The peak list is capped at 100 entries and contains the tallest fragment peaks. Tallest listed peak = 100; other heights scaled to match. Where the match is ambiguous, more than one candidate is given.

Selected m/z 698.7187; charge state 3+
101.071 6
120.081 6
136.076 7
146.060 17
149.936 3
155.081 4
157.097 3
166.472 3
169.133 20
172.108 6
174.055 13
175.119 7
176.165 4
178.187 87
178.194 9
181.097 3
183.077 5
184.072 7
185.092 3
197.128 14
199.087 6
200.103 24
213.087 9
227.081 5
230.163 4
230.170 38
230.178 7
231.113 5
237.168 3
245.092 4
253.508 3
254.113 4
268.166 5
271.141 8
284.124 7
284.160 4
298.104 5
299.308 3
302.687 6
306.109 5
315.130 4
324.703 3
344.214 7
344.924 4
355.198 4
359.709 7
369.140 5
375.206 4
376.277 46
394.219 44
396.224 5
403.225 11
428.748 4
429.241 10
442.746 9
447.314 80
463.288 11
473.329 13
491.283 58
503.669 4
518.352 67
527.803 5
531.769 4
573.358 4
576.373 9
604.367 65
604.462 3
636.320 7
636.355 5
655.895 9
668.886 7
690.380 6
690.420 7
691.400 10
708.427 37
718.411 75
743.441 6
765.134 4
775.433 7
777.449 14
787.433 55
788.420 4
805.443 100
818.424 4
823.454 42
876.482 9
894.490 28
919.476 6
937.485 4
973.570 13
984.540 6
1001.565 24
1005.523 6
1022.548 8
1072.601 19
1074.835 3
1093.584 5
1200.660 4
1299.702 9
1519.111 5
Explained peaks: [(376.277, "y1 +K(+229.16)"), (447.314, "y2 +A"), (518.352, "y3 +A"), (708.427, "y4 +W(+3.99)"), (823.454, "y5 +D"), (894.490, "y6 +A"), (1022.548, "y7 +Q"), (1093.584, "y8 +A"), (344.214, "b1 +(+229.16)-N"), (491.283, "b2 +F"), (604.367, "b3 +I"), (718.411, "b4 +N"), (805.443, "b5 +S"), (1001.565, "b7 +PV"), (1072.601, "b8 +A"), (1200.660, "b9 +Q"), (690.420, "y4-H2O"), (691.400, "y4-NH3"), (403.225, "y5-H2O 2+"), (876.482, "y6-H2O"), (1005.523, "y7-NH3"), (636.355, "y10-H2O 2+"), (787.433, "b5-H2O"), (788.420, "b5-NH3"), (984.540, "b7-NH3"), (463.288, "a2"), (576.373, "a3"), (777.449, "a5"), (973.570, "a7"), (157.097, "int SP-CO"), (169.133, "int PV-CO"), (172.108, "int AQ-CO"), (185.092, "int SP"), (197.128, "int PV"), (200.103, "int AQ"), (268.166, "int PVA"), (271.141, "int AQA"), (284.160, "int SPV"), (306.109, "int DW(+3.99)"), (315.130, "int QAD"), (355.198, "int SPVA"), (375.206, "int FIN"), (396.224, "int PVAQ"), (101.071, "Imm-Q"), (120.081, "Imm-F"), (230.170, "cleaved tag")]
First choice: (+229.16)-NFINSPVAQADW(+3.99)AAK(+229.16) 0.90
Protein match: Myosin-11 (MYH11, P35749)
Protein positions: 19-33
Precursor neutral mass: 2093.134 Da
Residues whose order the peaks leave open: P6-V7

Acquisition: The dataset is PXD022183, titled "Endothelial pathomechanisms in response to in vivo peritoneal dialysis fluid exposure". Material from Homo sapiens was analysed. For digestion, trypsin was used. Note that the data were acquired on Q Exactive with HCD fragmentation.